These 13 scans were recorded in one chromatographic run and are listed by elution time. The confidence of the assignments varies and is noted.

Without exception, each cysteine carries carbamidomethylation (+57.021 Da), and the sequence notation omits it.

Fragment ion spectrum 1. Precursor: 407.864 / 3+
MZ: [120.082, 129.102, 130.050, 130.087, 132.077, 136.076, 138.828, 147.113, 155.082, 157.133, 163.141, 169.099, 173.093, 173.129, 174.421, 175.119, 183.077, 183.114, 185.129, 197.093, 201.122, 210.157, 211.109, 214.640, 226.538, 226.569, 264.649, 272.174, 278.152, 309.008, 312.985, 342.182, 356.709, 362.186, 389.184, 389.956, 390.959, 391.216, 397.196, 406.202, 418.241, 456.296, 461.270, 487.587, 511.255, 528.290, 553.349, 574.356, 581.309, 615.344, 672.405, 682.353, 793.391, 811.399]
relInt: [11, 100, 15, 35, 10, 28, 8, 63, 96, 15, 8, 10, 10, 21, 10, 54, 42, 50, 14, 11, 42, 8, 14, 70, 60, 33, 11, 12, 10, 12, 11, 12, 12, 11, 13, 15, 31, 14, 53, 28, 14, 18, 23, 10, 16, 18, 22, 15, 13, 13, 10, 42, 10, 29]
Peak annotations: no ion series assigned
ID: not identified

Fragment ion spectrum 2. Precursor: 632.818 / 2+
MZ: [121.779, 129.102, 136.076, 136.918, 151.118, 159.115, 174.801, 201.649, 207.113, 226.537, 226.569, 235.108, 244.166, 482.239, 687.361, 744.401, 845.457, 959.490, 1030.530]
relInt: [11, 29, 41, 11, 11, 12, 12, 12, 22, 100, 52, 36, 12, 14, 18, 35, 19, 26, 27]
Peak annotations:
mz,ion
1030.530,y11
235.108,b2 +YA
207.113,a2
136.076,imm(Y)
ID: YAEGGAASVQVGR
Posterior probability: 50%

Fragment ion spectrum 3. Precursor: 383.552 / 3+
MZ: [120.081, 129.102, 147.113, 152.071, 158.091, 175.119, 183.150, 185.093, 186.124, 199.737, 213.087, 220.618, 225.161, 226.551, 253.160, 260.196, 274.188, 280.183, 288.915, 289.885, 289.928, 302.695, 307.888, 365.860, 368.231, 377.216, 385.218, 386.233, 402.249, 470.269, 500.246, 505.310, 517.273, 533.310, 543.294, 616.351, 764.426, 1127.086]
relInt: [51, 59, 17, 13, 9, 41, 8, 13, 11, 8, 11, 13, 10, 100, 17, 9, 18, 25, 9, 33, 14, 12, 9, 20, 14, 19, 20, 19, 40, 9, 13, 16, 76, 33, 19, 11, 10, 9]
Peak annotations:
mz,ion
175.119,y1 +R
274.188,y2 +V
402.249,y3 +Q
517.273,y4 +D
533.310,b5
158.091,y1-NH3
385.218,y3-NH3
500.246,y4-NH3
368.231,b4-H2O
186.124,int GK
120.081,imm(F)
ID: SGKLFVDQVR
Posterior probability: 99%
Share of listed intensity explained: 39%
Bonds covered: 5 of 9
Order not shown by the fragments: S1-F5

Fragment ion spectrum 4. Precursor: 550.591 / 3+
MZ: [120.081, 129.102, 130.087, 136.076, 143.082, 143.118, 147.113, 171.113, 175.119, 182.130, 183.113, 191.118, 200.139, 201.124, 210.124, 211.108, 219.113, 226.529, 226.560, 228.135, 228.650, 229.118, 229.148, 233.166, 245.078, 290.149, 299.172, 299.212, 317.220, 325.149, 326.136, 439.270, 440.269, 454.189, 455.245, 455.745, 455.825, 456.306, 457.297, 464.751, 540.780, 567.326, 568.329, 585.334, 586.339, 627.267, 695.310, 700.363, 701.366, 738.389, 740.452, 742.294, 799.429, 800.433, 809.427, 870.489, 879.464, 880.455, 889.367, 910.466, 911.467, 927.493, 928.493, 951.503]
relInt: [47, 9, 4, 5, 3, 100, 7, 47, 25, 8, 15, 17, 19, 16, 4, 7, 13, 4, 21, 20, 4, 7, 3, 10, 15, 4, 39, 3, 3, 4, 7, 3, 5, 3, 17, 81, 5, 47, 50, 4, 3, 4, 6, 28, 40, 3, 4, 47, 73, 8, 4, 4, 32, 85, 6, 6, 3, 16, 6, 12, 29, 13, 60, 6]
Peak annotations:
mz,ion
175.119,y1 +R
290.149,y2 +D
627.267,y5 +SSY
742.294,y6 +D
889.367,y7 +F
695.310,y12++
233.166,a2
120.081,imm(F)
136.076,imm(Y)
ID: LFSNGNKFDSSYDR
Posterior probability: 55%
Likely co-fragmented peptide: AVQVDEPALR (2+, m/z 549.30): b2 171.113, b3 299.172, y5 585.334, y6 700.363, y7 799.429, y8 927.493

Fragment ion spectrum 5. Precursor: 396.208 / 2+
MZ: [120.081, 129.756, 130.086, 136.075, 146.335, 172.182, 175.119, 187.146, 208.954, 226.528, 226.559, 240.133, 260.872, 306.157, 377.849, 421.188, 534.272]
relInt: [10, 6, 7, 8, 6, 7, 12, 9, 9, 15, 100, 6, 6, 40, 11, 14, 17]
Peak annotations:
mz,ion
175.119,y1 +R
306.157,y2 +M
421.188,y3 +D
534.272,y4 +L
240.133,b3-H2O
ID: GSLLDMR
Posterior probability: 90%
Share of listed intensity explained: 31%
Bonds covered: 4 of 6
Order not shown by the fragments: G1-L3

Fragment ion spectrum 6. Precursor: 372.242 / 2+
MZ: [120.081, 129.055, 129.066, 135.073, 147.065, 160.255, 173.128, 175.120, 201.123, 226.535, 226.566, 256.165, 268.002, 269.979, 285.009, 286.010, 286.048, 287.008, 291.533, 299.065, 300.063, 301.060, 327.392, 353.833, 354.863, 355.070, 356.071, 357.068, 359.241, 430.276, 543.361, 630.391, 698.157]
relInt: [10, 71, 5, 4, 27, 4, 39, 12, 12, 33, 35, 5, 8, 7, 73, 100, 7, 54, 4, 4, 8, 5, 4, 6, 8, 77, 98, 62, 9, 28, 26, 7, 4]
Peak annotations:
mz,ion
175.120,y1 +R
359.241,y3 +AL
430.276,y4 +A
543.361,y5 +I
630.391,y6 +S
201.123,b2 +LS
173.128,a2
ID: LSIAALR
Posterior probability: 70%
Other candidates: ISLAALR [10%]
These differ only by I and L, which have the same mass.

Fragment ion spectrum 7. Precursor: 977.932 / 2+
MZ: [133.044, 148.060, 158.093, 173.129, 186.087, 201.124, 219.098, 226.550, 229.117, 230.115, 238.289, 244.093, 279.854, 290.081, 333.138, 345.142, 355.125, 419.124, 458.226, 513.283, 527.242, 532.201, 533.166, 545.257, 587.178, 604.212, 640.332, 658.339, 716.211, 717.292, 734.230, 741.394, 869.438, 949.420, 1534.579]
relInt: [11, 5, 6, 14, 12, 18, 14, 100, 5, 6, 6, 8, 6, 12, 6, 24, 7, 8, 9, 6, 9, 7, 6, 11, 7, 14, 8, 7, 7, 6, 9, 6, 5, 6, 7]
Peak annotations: no ion series assigned
ID: unidentified

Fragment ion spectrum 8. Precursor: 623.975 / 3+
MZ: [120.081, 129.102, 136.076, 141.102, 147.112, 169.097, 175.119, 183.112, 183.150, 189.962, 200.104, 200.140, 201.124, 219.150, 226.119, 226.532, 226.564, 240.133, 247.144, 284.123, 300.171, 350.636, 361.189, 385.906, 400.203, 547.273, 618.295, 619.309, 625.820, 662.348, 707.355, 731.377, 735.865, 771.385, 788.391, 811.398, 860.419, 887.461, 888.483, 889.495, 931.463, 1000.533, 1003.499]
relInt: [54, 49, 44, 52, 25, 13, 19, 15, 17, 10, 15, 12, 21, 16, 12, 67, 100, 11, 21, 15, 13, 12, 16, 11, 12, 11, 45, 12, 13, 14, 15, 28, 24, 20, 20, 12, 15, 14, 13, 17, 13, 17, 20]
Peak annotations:
mz,ion
175.119,y1 +R
618.295,y6
731.377,y7 +I
860.419,y8 +E
931.463,y9 +A
300.171,b2 +IW
811.398,b7
ID: IWLDPGEQAEIGNANSR
Posterior probability: 90%
Share of listed intensity explained: 15%
Bonds covered: 7 of 16
Order not shown by the fragments: I1-W2, L3-E7, G12-S16

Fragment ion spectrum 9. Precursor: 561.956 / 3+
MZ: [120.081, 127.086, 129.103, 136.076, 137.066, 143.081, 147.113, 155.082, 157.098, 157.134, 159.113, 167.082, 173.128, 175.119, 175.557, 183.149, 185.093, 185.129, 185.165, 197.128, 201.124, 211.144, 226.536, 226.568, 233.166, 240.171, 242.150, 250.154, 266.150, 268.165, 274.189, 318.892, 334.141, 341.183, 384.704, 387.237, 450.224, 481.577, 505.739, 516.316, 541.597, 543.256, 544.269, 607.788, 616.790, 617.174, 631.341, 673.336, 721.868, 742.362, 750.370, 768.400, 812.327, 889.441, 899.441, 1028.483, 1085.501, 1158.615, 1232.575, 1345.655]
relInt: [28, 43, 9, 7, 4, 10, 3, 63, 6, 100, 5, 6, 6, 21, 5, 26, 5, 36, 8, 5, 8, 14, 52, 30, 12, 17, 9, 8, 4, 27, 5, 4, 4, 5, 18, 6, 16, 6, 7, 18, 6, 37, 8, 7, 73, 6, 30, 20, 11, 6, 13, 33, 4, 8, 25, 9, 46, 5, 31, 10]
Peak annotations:
mz,ion
175.119,y1 +R
274.189,y2 +V
516.316,y4 +EI
631.341,y5 +D
768.400,y6 +H
384.704,y6++
899.441,y7 +M
450.224,y7++
1028.483,y8 +E
1085.501,y9 +G
543.256,y9++
1232.575,y10 +F
616.790,y10++
1345.655,y11 +L
673.336,y11++
481.577,y12+++ +P
750.370,y13++ +G
185.129,b2 +AL
242.150,b3 +G
505.739,y8-H2O++
607.788,y10-H2O++
157.134,a2
127.086,int GP-CO
155.082,int GP
183.149,int PL-CO
211.144,int PL
268.165,int LGP
334.141,int FGE
120.081,imm(F)
ID: ALGPLFGEMHDEIVR
Posterior probability: 99%
Share of listed intensity explained: 74%
Bonds covered: 12 of 14
Order not shown by the fragments: A1-L2, E12-I13

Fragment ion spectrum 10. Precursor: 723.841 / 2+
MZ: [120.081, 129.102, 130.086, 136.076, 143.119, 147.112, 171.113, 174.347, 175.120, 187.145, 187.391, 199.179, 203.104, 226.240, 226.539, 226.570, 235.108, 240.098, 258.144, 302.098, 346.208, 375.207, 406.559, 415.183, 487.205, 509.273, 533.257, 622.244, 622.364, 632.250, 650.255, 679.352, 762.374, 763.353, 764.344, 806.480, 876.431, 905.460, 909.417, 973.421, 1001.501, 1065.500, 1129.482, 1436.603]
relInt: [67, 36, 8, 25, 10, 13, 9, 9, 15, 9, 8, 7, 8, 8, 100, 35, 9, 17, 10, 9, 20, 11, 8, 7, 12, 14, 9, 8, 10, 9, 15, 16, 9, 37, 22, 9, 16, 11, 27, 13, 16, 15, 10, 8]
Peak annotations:
mz,ion
175.120,y1 +R
679.352,y5
973.421,y7 +M(+15.99)M(+15.99)
487.205,y7++
1129.482,y9 +GV
171.113,b2 +GL
375.207,b4 +FG
909.417,y7-CH4SO
143.119,a2
120.081,imm(F)
ID: GLFGVM(+15.99)M(+15.99)EVFER
Posterior probability: 99%
Share of listed intensity explained: 26%
Bonds covered: 6 of 11
Order not shown by the fragments: G1-L2, E8-E11
Likely co-fragmented peptide: YHDSFLIEQDDALLYAQK (3+, m/z 723.69): y1 147.112, y3 346.208, y4 509.273, y7 806.480, b7 876.431

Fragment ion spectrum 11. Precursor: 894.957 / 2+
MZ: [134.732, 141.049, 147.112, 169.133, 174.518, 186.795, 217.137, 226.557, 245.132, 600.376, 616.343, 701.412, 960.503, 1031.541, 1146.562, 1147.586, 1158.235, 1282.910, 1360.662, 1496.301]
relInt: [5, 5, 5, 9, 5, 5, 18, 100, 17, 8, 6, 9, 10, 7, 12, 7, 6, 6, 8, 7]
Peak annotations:
mz,ion
147.112,y1 +K
600.376,y6
701.412,y7 +T
960.503,y10 +GSD
1031.541,y11 +A
1146.562,y12 +D
1360.662,y14 +DV
245.132,b2 +LM
217.137,a2
ID: LMLADVDAGSDTPSLVGK
Posterior probability: 90%
Share of listed intensity explained: 37%
Bonds covered: 8 of 17
Order not shown by the fragments: L1-M2, L3-A4, D5-V6, G9-D11, P13-G17

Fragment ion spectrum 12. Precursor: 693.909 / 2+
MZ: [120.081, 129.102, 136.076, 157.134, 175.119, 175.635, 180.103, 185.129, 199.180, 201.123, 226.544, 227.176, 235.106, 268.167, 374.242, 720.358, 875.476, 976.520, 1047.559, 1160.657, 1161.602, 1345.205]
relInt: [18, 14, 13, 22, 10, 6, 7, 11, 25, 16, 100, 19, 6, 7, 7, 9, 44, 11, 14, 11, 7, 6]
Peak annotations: no ion series assigned
ID: unassigned

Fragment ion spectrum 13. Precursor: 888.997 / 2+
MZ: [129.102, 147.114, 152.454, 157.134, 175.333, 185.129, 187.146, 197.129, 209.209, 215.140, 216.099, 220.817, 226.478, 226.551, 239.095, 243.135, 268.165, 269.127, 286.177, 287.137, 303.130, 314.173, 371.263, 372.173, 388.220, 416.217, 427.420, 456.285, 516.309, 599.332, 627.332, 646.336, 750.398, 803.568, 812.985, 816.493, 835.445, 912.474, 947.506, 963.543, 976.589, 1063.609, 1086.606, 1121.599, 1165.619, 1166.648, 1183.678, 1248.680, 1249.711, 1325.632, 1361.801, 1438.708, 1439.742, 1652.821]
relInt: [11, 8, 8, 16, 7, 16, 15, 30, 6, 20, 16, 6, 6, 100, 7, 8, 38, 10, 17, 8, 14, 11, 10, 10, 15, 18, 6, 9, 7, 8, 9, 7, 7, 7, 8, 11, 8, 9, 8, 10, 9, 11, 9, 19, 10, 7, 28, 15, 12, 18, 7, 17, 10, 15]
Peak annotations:
mz,ion
147.114,y1 +K
516.309,y4 +LQQ
976.589,y8
1063.609,y9 +S
1248.680,y11 +GQ
1361.801,y12 +L
303.130,b3 +TSN
416.217,b4 +L
129.102,y1-H2O
388.220,a4
ID: TSNLLGQSIIAYLQQK
Posterior probability: 90%
Share of listed intensity explained: 16%
Bonds covered: 7 of 15
Order not shown by the fragments: T1-N3, G6-Q7, I9-Y12, L13-Q15

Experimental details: Sample organism: Fomitopsis pinicola. The peptides result from digestion with trypsin. Run on Orbitrap Exploris 480.